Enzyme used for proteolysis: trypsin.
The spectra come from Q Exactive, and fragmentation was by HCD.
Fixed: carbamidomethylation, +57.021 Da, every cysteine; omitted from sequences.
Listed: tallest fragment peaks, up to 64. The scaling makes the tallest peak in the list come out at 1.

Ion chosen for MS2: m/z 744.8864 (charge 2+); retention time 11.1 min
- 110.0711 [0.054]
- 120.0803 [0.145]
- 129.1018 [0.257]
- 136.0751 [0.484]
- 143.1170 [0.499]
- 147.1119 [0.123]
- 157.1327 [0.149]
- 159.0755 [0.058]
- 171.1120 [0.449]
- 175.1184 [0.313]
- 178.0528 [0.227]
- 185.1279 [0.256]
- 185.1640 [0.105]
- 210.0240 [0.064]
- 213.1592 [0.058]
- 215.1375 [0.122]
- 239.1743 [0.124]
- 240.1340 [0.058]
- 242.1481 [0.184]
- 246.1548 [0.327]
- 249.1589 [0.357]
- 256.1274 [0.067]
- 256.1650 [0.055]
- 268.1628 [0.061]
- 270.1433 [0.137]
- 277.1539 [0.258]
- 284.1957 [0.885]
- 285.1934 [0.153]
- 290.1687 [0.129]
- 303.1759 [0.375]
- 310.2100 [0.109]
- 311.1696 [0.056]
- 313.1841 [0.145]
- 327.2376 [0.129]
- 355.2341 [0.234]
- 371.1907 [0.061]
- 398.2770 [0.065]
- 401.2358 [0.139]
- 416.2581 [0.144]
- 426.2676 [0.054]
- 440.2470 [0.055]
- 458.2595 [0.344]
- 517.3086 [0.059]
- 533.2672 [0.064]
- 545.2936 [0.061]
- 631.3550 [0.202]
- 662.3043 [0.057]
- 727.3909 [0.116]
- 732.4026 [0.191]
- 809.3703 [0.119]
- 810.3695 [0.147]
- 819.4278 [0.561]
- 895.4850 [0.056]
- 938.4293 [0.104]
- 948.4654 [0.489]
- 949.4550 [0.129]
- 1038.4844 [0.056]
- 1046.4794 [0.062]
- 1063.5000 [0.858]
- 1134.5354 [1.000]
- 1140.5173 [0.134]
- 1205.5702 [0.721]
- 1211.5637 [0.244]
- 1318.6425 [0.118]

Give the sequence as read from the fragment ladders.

With a charge of 2+, the precursor at m/z 744.8864 amounts to 1487.758 Da as a neutral molecule.

y ladder from the C-terminus, baseline water + proton = 19.018:
y1 175.1184: +156.1006 = R
y2 246.1548: +71.0364 = A
y3 303.1759: +57.0211 = G
y4 416.2581: +113.0822 = L/I
y5 517.3086: +101.0505 = T
y6 631.3550: +114.0464 = N
y7 732.4026: +101.0476 = T
y8 819.4278: +87.0252 = S
y9 948.4654: +129.0376 = E
y10 1063.5000: +115.0346 = D
y11 1134.5354: +71.0354 = A
y12 1205.5702: +71.0348 = A
y13 1318.6425: +113.0723 = L/I
The last y ion falls 170.12 short of MH+, which corresponds to a gap that fits A + V, or G + L/I (order open)

b series, reading in from the N-terminus, initial value a proton (1.007):
b2 171.1120: +170.1047 = a gap that fits A + V, or G + L/I (order open)
b3 284.1957: +113.0837 = L/I
b4 355.2341: +71.0384 = A
b5 426.2676: +71.0335 = A

That gives [gap 170.1047]LAADESTNTLGAR; these steps do not settle the rest. Read L as L or I.

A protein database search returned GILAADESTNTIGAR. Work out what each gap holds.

- GI: calculated 170.106, observed 170.1047
Calculated mass 1487.758 Da; observed 1487.758 Da.

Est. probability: 99%
Annotated peaks: a2 at 143.1170; int LA-CO at 157.1327; b2 at 171.1120; y1 at 175.1184; int LA at 185.1279; int TI at 215.1375; int IGA at 242.1481; y2 at 246.1548; int LAA at 256.1650; b3 at 284.1957; y3 at 303.1759; a4 at 327.2376; b4 at 355.2341; int LAAD at 371.1907; a5 at 398.2770; y4 at 416.2581; b5 at 426.2676; y5 at 517.3086; y6 at 631.3550; y7 at 732.4026; y8 at 819.4278; y9 at 948.4654; y10-NH3 at 1046.4794; y10 at 1063.5000; y11 at 1134.5354; y12 at 1205.5702; y13 at 1318.6425